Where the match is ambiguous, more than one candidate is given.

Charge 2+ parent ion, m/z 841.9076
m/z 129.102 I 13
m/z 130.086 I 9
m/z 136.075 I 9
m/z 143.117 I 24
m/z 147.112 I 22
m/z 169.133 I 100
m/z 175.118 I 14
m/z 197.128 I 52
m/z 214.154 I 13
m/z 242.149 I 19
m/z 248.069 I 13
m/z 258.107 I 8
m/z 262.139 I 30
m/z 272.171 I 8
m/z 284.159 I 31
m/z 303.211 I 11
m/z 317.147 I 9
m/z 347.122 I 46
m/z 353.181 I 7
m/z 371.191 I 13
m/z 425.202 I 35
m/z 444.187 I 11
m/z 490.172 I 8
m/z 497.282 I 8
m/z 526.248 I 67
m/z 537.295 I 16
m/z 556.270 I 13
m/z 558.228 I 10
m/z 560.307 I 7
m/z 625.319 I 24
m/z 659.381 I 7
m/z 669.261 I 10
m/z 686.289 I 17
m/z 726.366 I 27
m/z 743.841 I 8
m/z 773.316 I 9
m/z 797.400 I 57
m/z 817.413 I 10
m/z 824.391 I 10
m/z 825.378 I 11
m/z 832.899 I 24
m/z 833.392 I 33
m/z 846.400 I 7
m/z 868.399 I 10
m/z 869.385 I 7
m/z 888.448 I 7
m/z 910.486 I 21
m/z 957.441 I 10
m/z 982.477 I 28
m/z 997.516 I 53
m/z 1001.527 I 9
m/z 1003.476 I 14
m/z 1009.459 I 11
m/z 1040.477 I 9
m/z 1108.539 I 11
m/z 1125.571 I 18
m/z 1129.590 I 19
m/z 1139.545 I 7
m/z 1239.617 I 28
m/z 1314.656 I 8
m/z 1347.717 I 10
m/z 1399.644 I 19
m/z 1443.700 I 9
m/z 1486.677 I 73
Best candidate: PVSC[Carbamidomethyl]NQSIATVTYDK
Confidence: confident, 99%
Share of listed intensity explained: 70%
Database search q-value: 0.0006
Order not fixed by the main ion series: P1-V2
Explained peaks:
mz,ion
169.133,a2
1486.677,y13
526.248,y4
797.400,y7
997.516,y9
197.128,b2
425.202,y3
833.392,precursor-NH3++
284.159,b3
262.139,y2
1239.617,y11
726.366,y6
832.899,precursor-H2O++
625.319,y5
147.112,y1
910.486,y8
1399.644,y12
1125.571,y10
686.289,b6
248.069,int SC[Carbamidomethyl]
129.102,y1-H2O
1108.539,y10-NH3
444.187,b4
957.441,b9
669.261,b6-NH3
558.228,b5
868.399,b8-H2O
773.316,b7
130.086,y1-NH3
136.075,immonium Y
1040.477,b10-H2O
743.841,y13++
490.172,int SC[Carbamidomethyl]NQ
1139.545,b11-H2O
869.385,b8-NH3

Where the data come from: Conditions of this sample: organism: Synechococcus; treatment: cyanophage infection. Protein digestion was performed with trypsin. Instrument = Q Exactive; fragmentation = HCD.